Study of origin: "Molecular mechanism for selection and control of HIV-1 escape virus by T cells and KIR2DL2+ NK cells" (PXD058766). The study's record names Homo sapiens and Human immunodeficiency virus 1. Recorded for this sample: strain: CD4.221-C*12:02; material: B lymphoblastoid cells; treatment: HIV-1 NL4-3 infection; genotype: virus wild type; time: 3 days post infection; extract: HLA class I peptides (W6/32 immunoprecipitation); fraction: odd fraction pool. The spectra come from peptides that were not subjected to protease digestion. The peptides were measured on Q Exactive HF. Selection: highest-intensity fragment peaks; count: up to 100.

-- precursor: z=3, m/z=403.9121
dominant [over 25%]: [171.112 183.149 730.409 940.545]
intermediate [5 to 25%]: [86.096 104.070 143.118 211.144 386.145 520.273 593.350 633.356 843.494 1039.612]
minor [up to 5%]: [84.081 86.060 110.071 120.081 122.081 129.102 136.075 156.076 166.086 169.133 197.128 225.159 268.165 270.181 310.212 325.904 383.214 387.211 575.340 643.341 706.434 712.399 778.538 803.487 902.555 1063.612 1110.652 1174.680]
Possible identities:
1) VAVPLPLHRAH (near certain)
Modified residues: none
Formula: C56H92N18O12
Precursor mass error: +0.2 ppm
Explained intensity: 82%
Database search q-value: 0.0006
Measured neutral mass: 1208.714 Da
Order not fixed by the main ion series: R9-A10
Identified fragments: immonium L/I at 86.10; immonium H at 110.07; a2+ at 143.12; y1+ at 156.08; internal-VP-CO at 169.13; b2+ at 171.11; internal-PL-CO at 183.15; internal-VP at 197.13; internal-PL at 211.14; internal-AVP at 268.17; b3+ at 270.18; internal-VPL at 310.21; y3+ at 383.21; y4+ at 520.27; internal-PLHRA at 575.34; y5+ at 633.36; y6+ at 730.41; y7+ at 843.49; y8+ at 940.55; y9+ at 1039.61; y10+ at 1110.65